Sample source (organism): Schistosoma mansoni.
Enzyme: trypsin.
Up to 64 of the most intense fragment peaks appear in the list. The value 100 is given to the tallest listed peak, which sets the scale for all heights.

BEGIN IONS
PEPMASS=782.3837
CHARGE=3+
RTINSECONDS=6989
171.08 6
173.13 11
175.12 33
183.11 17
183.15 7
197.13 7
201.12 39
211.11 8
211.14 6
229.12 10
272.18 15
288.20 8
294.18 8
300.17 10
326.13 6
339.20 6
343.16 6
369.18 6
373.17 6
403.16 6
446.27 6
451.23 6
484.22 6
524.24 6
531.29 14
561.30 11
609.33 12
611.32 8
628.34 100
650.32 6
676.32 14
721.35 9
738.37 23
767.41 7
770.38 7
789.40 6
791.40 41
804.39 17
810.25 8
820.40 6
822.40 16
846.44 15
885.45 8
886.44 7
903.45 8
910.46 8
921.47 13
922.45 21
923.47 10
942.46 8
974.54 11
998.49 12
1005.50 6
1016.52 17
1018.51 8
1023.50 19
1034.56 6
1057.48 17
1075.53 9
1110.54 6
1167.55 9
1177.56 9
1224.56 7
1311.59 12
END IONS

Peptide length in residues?
Residue count: 22.

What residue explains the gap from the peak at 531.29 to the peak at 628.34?
Taking the difference yields 97.05, in agreement with proline (P), residue mass 97.05.

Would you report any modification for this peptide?
Negative.

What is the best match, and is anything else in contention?
KDLYSNTVLSGGSTMYPGIADR [high, 99%]

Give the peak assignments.
ion	m/z
int TV-28	173.13
y(1)	175.12
int TV-18	183.11
int TV	201.12
int DL	229.12
b(3)-18	339.20
y(5)	531.29
b(10)^2+	561.30
y(6)-17	611.32
y(6)	628.34
b(6)	721.35
y(7)	791.40
b(7)-18	804.39
b(7)	822.40
b(8)-18	903.45
b(8)	921.47
y(8)	922.45
y(9)-18	1005.50
b(9)-18	1016.52
y(9)	1023.50
b(9)	1034.56
y(10)	1110.54
y(11)	1167.55
y(12)	1224.56
y(13)	1311.59

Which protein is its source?
Actin-1 (P53470), residues 292 to 313; number of other genes with the same peptide: 1.

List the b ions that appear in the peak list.
b6, b7, b8, b9 and b10.

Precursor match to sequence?
Expected m/z 782.3862; deviation -3.3 ppm.